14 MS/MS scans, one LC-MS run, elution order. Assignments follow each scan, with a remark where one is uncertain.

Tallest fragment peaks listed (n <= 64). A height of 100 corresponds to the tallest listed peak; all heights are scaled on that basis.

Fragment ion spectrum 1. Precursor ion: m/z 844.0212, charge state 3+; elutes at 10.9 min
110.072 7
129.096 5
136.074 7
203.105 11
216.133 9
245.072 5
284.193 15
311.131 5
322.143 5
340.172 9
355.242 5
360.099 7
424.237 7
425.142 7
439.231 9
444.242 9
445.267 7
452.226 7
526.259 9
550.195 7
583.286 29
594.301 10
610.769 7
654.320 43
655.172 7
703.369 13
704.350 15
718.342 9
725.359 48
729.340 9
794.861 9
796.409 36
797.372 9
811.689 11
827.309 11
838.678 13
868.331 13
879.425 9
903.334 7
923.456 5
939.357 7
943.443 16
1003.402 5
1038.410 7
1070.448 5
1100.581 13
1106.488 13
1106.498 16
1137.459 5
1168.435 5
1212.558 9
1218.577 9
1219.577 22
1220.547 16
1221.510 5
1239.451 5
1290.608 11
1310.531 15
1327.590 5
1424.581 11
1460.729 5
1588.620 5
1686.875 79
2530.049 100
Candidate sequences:
  SKLDSES(ph)PDEAANYM(ox)AAAGSVHPS | tentative
  SKLDS(ph)ESPDEAANYM(ox)AAAGSVHPS | tentative
Too few site-determining ions to place the modification firmly.
Measured neutral mass: 2529.042 Da
Fragment annotation (top candidate):
m/z 203.105: y2
m/z 439.231: y4
m/z 526.259: y5
m/z 583.286: y6
m/z 654.320: y7
m/z 725.359: y8
m/z 796.409: y9
m/z 943.443: y10
m/z 1106.498: y11
m/z 1220.547: y12
m/z 610.769: y12^2+
m/z 216.133: b2
m/z 444.242: b4
m/z 827.309: b7
m/z 1168.435: b10
m/z 1310.531: b12
m/z 1424.581: b13
m/z 903.334: b16^2+
m/z 729.340: b7-H3PO4
m/z 1070.448: b10-H3PO4
m/z 1212.558: b12-H3PO4
m/z 2530.049: prec
m/z 110.072: imm H
m/z 136.074: imm Y

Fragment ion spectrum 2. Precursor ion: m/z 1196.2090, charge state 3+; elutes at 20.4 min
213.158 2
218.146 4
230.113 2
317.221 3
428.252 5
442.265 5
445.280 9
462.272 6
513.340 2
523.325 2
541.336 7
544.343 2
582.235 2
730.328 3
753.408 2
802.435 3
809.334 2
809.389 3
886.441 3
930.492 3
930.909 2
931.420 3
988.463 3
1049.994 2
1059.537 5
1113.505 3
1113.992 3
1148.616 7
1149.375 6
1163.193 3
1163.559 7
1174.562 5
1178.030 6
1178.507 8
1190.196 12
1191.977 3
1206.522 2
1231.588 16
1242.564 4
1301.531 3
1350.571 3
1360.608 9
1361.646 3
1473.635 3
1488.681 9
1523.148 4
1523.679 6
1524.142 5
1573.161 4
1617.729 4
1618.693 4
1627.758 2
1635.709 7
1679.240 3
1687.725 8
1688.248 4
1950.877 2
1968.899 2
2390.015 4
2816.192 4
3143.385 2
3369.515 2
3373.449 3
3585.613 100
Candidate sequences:
  IVTGAVTEDSES(ph)VDKNGSVEGAEGDEQEEVQVAK at M+1 | tentative
  IVTGAVTEDSESVDKNGS(ph)VEGAEGDEQEEVQVAK at M+1 | speculative
  IVTGAVTEDS(ph)ESVDKNGSVEGAEGDEQEEVQVAK at M+1 | speculative
Too few site-determining ions to place the modification firmly.
Measured neutral mass: 3585.605 Da (M+1 peak)
Fragment annotation (top candidate):
m/z 218.146: y2
m/z 317.221: y3
m/z 445.280: y4
m/z 544.343: y5
m/z 802.435: y7
m/z 930.492: y8
m/z 1059.537: y9
m/z 1174.562: y10
m/z 1231.588: y11
m/z 1360.608: y12
m/z 1488.681: y14
m/z 1617.729: y15
m/z 930.909: y18^2+
m/z 1242.564: y23^2+
m/z 1350.571: y25^2+
m/z 1523.148: y28^2+
m/z 3373.449: y32
m/z 213.158: b2
m/z 442.265: b5
m/z 541.336: b6
m/z 886.441: b9
m/z 1968.899: b19
m/z 1113.505: b22^2+
m/z 1178.030: b23^2+
m/z 1206.522: b24^2+
m/z 428.252: y4-NH3
m/z 1523.679: y29-H3PO4^2+
m/z 523.325: b6-H2O
m/z 753.408: b8-H2O
m/z 1627.758: b16-H3PO4
m/z 1950.877: b19-H2O
m/z 1635.709: b32-H3PO4^2+
m/z 513.340: a6
m/z 1163.193: prec-H3PO4^3+
m/z 1190.196: prec-NH3^3+
m/z 3585.613: prec
m/z 230.113: internal TGA

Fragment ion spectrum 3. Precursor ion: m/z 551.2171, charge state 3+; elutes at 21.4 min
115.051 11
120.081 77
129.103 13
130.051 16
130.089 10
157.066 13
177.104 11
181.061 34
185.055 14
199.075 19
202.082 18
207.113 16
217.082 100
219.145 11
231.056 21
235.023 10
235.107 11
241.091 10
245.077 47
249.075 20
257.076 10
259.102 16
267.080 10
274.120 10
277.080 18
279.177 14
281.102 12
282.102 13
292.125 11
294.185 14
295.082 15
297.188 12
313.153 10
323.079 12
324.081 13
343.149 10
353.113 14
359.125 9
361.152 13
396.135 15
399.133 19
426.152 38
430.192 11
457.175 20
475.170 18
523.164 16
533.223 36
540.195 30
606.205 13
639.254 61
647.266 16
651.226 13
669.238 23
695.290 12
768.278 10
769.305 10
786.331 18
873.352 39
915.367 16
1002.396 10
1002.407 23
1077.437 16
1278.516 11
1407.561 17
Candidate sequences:
  DENSGFSFVNC(gsh)K | tentative
Measured neutral mass: 1650.629 Da
Fragment annotation:
m/z 669.238: y3
m/z 915.367: y5
m/z 1002.407: y6
m/z 647.266: y9^2+
m/z 1407.561: y10
m/z 245.077: b2
m/z 359.125: b3
m/z 129.103: y1-H2O
m/z 651.226: y3-H2O
m/z 695.290: y10-H2O^2+
m/z 217.082: a2
m/z 241.091: internal NSG-H2O
m/z 259.102: internal NSG
m/z 120.081: imm F

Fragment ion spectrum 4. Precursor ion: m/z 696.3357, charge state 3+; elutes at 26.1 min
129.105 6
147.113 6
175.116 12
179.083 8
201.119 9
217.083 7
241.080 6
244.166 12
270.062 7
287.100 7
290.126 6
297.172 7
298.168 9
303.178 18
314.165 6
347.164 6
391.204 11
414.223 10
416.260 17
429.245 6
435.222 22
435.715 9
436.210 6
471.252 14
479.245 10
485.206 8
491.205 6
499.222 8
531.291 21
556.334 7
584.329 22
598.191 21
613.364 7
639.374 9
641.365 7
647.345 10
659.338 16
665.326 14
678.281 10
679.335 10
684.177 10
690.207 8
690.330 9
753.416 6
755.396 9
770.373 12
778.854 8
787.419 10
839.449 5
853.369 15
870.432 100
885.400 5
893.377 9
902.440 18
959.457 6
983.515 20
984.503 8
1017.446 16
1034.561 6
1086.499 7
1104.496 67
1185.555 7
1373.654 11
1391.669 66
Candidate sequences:
  RWAGLGNDISDDQQDIQR | firm
Modified residues: none
Calculated mass: 2085.9828 Da
Share of listed intensity explained: 52%
Measured neutral mass: 2085.985 Da
Fragment annotation:
m/z 175.116: y1
m/z 303.178: y2
m/z 416.260: y3
m/z 531.291: y4
m/z 659.338: y5
m/z 787.419: y6
m/z 902.440: y7
m/z 1017.446: y8
m/z 1104.496: y9
m/z 414.223: b3
m/z 471.252: b4
m/z 584.329: b5
m/z 755.396: b7
m/z 870.432: b8
m/z 435.715: b8^2+
m/z 983.515: b9
m/z 1185.555: b11
m/z 778.854: b14^2+
m/z 770.373: y6-NH3
m/z 885.400: y7-NH3
m/z 1086.499: y9-H2O
m/z 556.334: a5
m/z 690.330: prec-H2O^3+
m/z 287.100: internal GND

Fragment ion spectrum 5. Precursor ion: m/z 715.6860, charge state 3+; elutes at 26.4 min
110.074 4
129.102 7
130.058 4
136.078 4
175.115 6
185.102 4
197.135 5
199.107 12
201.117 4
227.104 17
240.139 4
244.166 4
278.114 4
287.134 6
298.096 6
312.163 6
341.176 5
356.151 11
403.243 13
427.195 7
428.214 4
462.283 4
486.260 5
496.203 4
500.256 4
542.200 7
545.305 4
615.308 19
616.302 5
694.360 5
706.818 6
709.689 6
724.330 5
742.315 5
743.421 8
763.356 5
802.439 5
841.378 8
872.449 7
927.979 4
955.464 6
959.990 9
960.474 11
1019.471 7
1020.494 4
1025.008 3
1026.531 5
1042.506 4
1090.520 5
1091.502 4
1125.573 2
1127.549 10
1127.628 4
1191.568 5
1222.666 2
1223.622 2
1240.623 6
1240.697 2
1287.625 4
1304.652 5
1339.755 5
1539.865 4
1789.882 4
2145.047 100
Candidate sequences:
  PEEADSLVITAM(ox)EKPDVER | firm
Modified residues: oxidation on M12
Calculated mass: 2144.0307 Da
Share of listed intensity explained: 54%
Measured neutral mass: 2144.036 Da
Fragment annotation:
m/z 615.308: y5
m/z 872.449: y7
m/z 1019.471: y8
m/z 1090.520: y9
m/z 1191.568: y10
m/z 1304.652: y11
m/z 1789.882: y16
m/z 959.990: y17^2+
m/z 227.104: b2
m/z 356.151: b3
m/z 542.200: b5
m/z 742.315: b7
m/z 841.378: b8
m/z 287.134: y2-NH3
m/z 500.256: y4-H2O
m/z 428.214: y7-NH3^2+
m/z 1287.625: y11-NH3
m/z 927.979: y17-CH4SO^2+
m/z 199.107: a2
m/z 709.689: prec-H2O^3+
m/z 2145.047: prec

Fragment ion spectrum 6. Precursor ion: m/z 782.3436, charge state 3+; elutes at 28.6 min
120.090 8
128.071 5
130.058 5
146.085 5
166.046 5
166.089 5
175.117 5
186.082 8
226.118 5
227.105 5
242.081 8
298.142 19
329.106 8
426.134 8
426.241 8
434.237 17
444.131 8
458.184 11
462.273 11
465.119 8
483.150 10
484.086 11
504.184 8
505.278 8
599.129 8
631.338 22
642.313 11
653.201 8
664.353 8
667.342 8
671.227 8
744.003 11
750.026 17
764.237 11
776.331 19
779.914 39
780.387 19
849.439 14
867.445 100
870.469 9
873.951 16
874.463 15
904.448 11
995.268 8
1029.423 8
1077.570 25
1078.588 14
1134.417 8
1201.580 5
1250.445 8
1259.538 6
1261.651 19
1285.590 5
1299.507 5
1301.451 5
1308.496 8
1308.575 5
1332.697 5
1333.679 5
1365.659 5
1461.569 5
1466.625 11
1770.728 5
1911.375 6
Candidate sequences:
  GSS(ph)GDDSTPEAPSPIPQHFGPGK | tentative
  GS(ph)SGDDSTPEAPSPIPQHFGPGK | tentative
Too few site-determining ions to place the modification firmly.
Measured neutral mass: 2344.009 Da
Fragment annotation (top candidate):
m/z 505.278: y5
m/z 867.445: y8
m/z 1077.570: y10
m/z 1261.651: y12
m/z 631.338: y12^2+
m/z 1332.697: y13
m/z 779.914: y15^2+
m/z 873.951: y17^2+
m/z 599.129: b6
m/z 1250.445: b13-H2O
m/z 776.331: prec-H2O^3+

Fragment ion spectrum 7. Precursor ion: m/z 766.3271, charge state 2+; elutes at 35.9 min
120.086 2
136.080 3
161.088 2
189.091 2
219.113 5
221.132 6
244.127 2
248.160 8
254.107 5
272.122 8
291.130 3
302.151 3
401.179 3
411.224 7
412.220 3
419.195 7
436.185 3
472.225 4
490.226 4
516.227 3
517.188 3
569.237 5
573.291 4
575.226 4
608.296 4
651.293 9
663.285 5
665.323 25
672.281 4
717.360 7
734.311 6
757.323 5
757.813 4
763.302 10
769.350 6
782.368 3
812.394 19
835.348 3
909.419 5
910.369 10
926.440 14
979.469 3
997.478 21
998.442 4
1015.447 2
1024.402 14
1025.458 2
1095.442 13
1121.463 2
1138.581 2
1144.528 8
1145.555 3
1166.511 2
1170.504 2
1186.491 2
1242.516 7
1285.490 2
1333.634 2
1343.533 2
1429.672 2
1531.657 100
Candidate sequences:
  TSTFANFGS(ph)GAYTK | firm
Modified residues: phosphorylation on S9
Calculated mass: 1530.6392 Da
Share of listed intensity explained: 48%
Measured neutral mass: 1530.640 Da
Fragment annotation:
m/z 248.160: y2
m/z 411.224: y3
m/z 763.302: y7
m/z 910.369: y8
m/z 1024.402: y9
m/z 1095.442: y10
m/z 1242.516: y11
m/z 672.281: y12^2+
m/z 769.350: b7
m/z 608.296: y6-H3PO4
m/z 665.323: y7-H3PO4
m/z 812.394: y8-H3PO4
m/z 926.440: y9-H3PO4
m/z 997.478: y10-H3PO4
m/z 1144.528: y11-H3PO4
m/z 663.285: y12-H2O^2+
m/z 272.122: b3-H2O
m/z 419.195: b4-H2O
m/z 490.226: b5-H2O
m/z 757.323: prec-H2O^2+
m/z 757.813: prec-NH3^2+
m/z 219.113: internal FA

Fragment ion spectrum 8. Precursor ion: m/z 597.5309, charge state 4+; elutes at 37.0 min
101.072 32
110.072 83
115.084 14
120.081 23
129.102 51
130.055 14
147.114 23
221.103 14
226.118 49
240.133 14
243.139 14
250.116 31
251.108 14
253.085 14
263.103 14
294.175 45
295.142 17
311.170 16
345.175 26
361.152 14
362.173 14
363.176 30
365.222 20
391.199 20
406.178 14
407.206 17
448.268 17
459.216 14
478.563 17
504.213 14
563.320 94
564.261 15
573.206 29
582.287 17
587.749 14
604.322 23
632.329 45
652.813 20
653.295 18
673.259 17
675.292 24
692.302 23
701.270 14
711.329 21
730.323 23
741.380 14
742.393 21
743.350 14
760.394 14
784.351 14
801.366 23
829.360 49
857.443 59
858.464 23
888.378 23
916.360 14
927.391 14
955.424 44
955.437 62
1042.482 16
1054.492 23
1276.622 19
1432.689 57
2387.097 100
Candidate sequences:
  KFDWDHPQHLQPQS(ph)PTAFK | firm
Modified residues: phosphorylation on S14
Calculated mass: 2386.0896 Da
Share of listed intensity explained: 60%
Measured neutral mass: 2386.094 Da
Fragment annotation:
m/z 147.114: y1
m/z 294.175: y2
m/z 365.222: y3
m/z 563.320: y5
m/z 730.323: y6
m/z 955.424: y8
m/z 391.199: b3
m/z 692.302: b5
m/z 829.360: b6
m/z 1054.492: b8
m/z 652.813: b10^2+
m/z 1432.689: b11
m/z 129.102: y1-H2O
m/z 632.329: y6-H3PO4
m/z 760.394: y7-H3PO4
m/z 857.443: y8-H3PO4
m/z 406.178: b6-H2O^2+
m/z 587.749: b9-NH3^2+
m/z 801.366: a6
m/z 2387.097: prec
m/z 226.118: internal PQ
m/z 263.103: internal FD
m/z 363.176: internal HPQ
m/z 604.322: internal PQHLQ
m/z 101.072: imm Q
m/z 110.072: imm H
m/z 120.081: imm F

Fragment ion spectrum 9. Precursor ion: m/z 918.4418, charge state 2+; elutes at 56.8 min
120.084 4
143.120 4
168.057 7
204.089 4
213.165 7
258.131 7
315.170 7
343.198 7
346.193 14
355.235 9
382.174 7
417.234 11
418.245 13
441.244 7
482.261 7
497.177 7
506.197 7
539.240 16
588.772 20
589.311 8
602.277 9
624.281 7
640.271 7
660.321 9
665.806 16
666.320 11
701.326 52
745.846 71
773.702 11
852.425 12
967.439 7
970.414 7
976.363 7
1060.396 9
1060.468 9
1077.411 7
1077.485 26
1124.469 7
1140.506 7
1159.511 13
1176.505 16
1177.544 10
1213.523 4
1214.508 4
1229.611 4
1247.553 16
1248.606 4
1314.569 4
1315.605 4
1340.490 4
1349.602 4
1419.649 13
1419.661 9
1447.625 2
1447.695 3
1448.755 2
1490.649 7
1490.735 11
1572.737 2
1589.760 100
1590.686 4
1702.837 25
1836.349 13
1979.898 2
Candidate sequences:
  TASEGGFQNNAVATAAVLD | fair
Measured neutral mass: 1834.869 Da
Fragment annotation:
m/z 346.193: y3
m/z 417.234: y4
m/z 589.311: y6
m/z 1447.695: y15
m/z 1176.505: b12
m/z 1247.553: b13
m/z 1419.649: b15
m/z 1490.649: b16
m/z 1589.760: b17
m/z 1702.837: b18
m/z 1159.511: b12-NH3
m/z 1572.737: b17-NH3
m/z 120.084: imm F

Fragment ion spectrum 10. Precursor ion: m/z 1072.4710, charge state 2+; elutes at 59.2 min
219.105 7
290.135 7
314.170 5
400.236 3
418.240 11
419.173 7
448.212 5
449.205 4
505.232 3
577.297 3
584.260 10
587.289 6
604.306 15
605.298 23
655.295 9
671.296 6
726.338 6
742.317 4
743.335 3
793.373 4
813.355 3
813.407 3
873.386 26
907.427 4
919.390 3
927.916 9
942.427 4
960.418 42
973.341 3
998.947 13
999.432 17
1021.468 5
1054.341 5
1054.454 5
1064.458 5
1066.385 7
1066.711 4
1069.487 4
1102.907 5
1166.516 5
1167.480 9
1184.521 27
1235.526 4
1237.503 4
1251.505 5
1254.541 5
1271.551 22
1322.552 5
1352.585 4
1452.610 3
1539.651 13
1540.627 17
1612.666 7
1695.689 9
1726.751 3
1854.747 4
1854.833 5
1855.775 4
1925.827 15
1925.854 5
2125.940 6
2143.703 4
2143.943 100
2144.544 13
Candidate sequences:
  VN(deam)YAGVSTNNYSPDELEAAE | fair
  VNYAGVSTN(deam)NYSPDELEAAE | speculative
Too few site-determining ions to place the modification firmly.
Measured neutral mass: 2142.927 Da
Fragment annotation (top candidate):
m/z 290.135: y3
m/z 419.173: y4
m/z 873.386: y8
m/z 960.418: y9
m/z 1237.503: y11
m/z 1452.610: y13
m/z 1539.651: y14
m/z 449.205: b4
m/z 605.298: b6
m/z 793.373: b8
m/z 907.427: b9
m/z 1021.468: b10
m/z 1184.521: b11
m/z 1271.551: b12
m/z 1612.666: b15
m/z 1854.833: b17
m/z 1925.827: b18
m/z 587.289: b6-H2O
m/z 1166.516: b11-H2O
m/z 1167.480: b11-NH3
m/z 1254.541: b12-NH3
m/z 577.297: a6
m/z 2143.943: prec
m/z 314.170: internal LEA
m/z 584.260: internal PDELE
m/z 655.295: internal PDELEA

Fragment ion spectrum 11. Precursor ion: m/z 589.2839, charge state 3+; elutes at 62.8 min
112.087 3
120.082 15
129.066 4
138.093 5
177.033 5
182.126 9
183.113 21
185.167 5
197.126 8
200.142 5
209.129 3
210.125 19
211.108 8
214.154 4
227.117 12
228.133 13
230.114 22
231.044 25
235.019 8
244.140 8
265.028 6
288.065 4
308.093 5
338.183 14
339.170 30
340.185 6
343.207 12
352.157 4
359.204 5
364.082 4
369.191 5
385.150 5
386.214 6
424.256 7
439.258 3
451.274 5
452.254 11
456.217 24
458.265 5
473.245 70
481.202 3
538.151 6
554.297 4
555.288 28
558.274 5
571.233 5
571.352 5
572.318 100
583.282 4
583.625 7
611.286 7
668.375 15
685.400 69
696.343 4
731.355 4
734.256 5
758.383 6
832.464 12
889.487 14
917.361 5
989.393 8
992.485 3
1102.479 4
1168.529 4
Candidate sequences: unidentified
Measured neutral mass: 1764.830 Da

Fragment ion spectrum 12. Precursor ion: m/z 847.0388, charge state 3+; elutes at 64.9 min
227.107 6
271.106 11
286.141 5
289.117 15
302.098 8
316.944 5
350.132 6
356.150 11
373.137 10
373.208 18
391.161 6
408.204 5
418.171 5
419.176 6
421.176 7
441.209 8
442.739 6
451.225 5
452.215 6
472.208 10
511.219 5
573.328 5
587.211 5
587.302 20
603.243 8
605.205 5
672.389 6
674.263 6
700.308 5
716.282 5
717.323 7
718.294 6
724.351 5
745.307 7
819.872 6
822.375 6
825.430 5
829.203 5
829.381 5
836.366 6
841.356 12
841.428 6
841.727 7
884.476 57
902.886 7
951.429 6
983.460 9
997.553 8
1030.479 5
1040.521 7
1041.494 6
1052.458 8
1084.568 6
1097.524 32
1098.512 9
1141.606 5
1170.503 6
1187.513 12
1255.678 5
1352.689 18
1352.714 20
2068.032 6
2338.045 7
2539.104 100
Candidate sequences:
  SNSFDAIVC(gsh)TVGGGTTHPEVDK | speculative
Measured neutral mass: 2538.095 Da
Fragment annotation:
m/z 587.302: y5
m/z 724.351: y6
m/z 983.460: y9
m/z 1040.521: y10
m/z 1097.524: y11
m/z 902.886: y15^2+
m/z 1052.458: y18^2+
m/z 2338.045: y20
m/z 289.117: b3
m/z 271.106: b3-H2O
m/z 418.171: b4-H2O
m/z 717.323: b7-H2O
m/z 718.294: b7-NH3
m/z 841.356: prec-NH3^3+
m/z 2539.104: prec
m/z 350.132: internal SFD

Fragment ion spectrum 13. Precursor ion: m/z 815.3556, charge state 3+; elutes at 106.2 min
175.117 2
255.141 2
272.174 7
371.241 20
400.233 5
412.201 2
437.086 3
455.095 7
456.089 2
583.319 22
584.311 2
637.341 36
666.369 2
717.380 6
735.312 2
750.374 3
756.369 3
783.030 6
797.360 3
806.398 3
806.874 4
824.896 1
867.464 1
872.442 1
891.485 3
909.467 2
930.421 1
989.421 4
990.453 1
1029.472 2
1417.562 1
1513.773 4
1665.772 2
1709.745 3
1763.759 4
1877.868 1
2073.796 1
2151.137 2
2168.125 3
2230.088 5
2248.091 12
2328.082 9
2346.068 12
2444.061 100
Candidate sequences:
  VGSRPGT(ph)PGGVSS(ph)RPQT(ph)PDVPR | speculative
  VGSRPGT(ph)PGGVS(ph)SRPQT(ph)PDVPR | speculative
  VGSRPGT(ph)PGGVS(ph)S(ph)RPQTPDVPR | speculative
Too few site-determining ions to place the modification firmly.
Measured neutral mass: 2443.045 Da
Fragment annotation (top candidate):
m/z 175.117: y1
m/z 272.174: y2
m/z 371.241: y3
m/z 583.319: y5
m/z 1709.745: y15
m/z 400.233: b4
m/z 735.312: b7
m/z 2073.796: b19
m/z 255.141: y2-NH3
m/z 666.369: y6-H3PO4
m/z 891.485: y8-H3PO4
m/z 806.398: y15-H3PO4^2+
m/z 637.341: b7-H3PO4
m/z 1763.759: b17-H3PO4
m/z 2444.061: prec

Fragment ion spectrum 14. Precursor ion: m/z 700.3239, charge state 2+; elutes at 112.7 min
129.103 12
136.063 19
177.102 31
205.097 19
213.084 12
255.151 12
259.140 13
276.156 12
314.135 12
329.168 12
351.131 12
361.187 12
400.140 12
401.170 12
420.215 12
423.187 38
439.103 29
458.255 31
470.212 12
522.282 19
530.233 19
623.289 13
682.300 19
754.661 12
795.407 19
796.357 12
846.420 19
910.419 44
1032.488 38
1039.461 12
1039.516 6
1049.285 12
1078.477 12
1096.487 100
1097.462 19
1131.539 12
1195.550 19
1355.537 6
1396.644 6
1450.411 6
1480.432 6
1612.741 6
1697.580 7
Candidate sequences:
  GFVGEDSSVVM(ox)EK | firm
Modified residues: oxidation on M11
Calculated mass: 1398.6337 Da
Share of listed intensity explained: 49%
Measured neutral mass: 1398.633 Da
Fragment annotation:
m/z 276.156: y2
m/z 423.187: y3
m/z 910.419: y8
m/z 1039.461: y9
m/z 1096.487: y10
m/z 1195.550: y11
m/z 205.097: b2
m/z 361.187: b4
m/z 129.103: y1-H2O
m/z 846.420: y8-CH4SO
m/z 1032.488: y10-CH4SO
m/z 1078.477: y10-H2O
m/z 177.102: a2
m/z 401.170: internal VGED

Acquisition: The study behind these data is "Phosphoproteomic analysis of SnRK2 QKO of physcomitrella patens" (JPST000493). Recorded for this sample: organism: Physcomitrella patens. Cleaved with trypsin. Note that the instrument was TripleTOF 5600.